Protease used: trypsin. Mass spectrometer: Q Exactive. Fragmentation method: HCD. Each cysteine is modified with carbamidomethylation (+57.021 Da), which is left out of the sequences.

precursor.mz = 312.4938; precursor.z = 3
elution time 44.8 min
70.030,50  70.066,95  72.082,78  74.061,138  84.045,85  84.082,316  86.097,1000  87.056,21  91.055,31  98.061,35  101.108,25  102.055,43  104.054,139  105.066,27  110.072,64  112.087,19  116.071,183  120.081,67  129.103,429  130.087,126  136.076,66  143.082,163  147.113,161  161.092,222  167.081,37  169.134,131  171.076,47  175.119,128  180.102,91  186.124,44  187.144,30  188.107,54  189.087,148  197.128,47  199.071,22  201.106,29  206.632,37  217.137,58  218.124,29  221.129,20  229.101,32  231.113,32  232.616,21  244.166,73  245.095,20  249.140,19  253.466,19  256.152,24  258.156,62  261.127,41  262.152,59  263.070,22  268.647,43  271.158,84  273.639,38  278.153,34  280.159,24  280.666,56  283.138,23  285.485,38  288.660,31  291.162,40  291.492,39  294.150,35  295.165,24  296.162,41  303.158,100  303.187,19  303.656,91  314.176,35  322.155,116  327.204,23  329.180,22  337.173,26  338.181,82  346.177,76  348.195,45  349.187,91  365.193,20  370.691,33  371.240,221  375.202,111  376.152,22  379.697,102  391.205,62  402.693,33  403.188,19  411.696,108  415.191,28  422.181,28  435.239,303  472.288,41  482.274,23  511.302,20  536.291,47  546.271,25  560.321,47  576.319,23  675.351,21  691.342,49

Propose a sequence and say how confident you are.
1. LM(+15.99)N(+0.98)GKPMK - 0.95

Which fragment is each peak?
70.066,imm(P)
74.061,y1^2
84.082,imm(K-17)
86.097,imm(L/I)
101.108,imm(K)
104.054,imm(M)
129.103,y1-18
130.087,y1-17
147.113,y1
188.107,y3^2
197.128,b2-64
261.127,b2
278.153,y2
280.666,y5^2
291.162,prec-64^3
338.181,y6^2
375.202,y3
376.152,b3
379.697,y7-64^2
403.188,y7-17^2
411.696,y7^2
560.321,y5
675.351,y6

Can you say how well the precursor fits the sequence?
Error -2.2 ppm vs. calculated m/z 312.4945.

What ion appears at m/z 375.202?
Ion: y3. m/z: 375.202. Corresponds to the last 3 residues (PMK), charge 1+.

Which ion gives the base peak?
m/z 86.097 is due to imm(L/I), that is, the immonium ion of leucine or isoleucine.